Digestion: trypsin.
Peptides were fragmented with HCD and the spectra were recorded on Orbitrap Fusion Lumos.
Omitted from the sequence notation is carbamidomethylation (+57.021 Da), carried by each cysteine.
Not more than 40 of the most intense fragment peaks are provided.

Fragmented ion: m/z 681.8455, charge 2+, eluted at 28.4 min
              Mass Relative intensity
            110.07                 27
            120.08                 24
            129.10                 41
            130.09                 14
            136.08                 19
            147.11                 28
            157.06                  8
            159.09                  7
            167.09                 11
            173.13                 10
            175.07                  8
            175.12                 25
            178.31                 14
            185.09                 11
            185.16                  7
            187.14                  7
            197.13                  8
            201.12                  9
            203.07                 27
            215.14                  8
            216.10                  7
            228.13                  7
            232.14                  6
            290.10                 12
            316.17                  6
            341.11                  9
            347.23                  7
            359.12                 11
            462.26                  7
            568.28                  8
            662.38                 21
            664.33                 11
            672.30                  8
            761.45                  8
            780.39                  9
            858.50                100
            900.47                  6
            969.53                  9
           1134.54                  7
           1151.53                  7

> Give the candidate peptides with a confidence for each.
SDSSQPVSIDSLK [0.99]

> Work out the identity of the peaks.
129.10: y1-18; 130.09: y1-17; 147.11: y1; 173.13: int SI-28; 175.07: a2; 197.13: int PV; 201.12: int SI; 203.07: b2; 216.10: int SQ; 290.10: b3; 347.23: y3; 359.12: b4-18; 462.26: y4; 662.38: y6; 761.45: y7; 858.50: y8; 969.53: y9-17

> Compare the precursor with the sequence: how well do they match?
The calculated value is m/z 681.8410, and the resulting error is +6.6 ppm.